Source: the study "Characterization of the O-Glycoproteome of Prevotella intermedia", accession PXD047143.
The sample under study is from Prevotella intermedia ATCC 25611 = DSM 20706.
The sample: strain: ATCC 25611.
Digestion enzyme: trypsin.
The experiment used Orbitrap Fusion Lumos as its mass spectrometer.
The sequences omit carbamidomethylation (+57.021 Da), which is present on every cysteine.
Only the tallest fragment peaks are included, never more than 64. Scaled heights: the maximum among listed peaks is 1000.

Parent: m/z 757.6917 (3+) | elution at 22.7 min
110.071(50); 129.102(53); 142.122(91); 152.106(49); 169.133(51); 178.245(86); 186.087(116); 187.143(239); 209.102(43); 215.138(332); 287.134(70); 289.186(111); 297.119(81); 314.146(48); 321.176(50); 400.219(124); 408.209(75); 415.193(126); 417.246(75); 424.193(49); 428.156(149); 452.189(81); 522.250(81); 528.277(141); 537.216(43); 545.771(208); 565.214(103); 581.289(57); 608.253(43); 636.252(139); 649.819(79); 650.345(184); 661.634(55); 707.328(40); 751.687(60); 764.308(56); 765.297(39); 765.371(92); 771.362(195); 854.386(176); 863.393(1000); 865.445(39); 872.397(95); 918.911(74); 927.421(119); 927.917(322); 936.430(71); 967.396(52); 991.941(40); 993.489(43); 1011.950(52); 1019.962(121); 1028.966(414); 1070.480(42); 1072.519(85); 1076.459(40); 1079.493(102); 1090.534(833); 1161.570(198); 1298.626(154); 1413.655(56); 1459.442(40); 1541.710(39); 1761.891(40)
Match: LTGQQW(+15.99)GADHAPEVDKNSSSK (0.90)
Modifications: oxidation on W6
Theoretical neutral mass: 2270.0564 Da
Mass error: -1.4 ppm
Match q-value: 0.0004
Fragment annotation:
y3: 321.176
y4: 408.209
y5: 522.250
y6: 650.345
y7: 765.371
y9: 993.489
y10: 1090.534
y10 2+: 545.771
y11: 1161.570
y11 2+: 581.289
y12: 1298.626
y12 2+: 649.819
y13: 1413.655
y13 2+: 707.328
y15: 1541.710
y15 2+: 771.362
y16 2+: 872.397
y17 2+: 936.430
y19 2+: 1028.966
y20 2+: 1079.493
b2: 215.138
b4: 400.219
b5: 528.277
y1-H2O: 129.102
y10-H2O: 1072.519
y16-H2O 2+: 863.393
y17-H2O 2+: 927.421
y17-NH3 2+: 927.917
y18-NH3 2+: 991.941
y19-H2O 2+: 1019.962
y20-H2O 2+: 1070.480
a2: 187.143
precursor-H2O 3+: 751.687
internal GQ: 186.087
internal HA: 209.102
internal TGQ: 287.134
internal GQQ: 314.146
internal TGQQ: 415.193
Imm-H: 110.071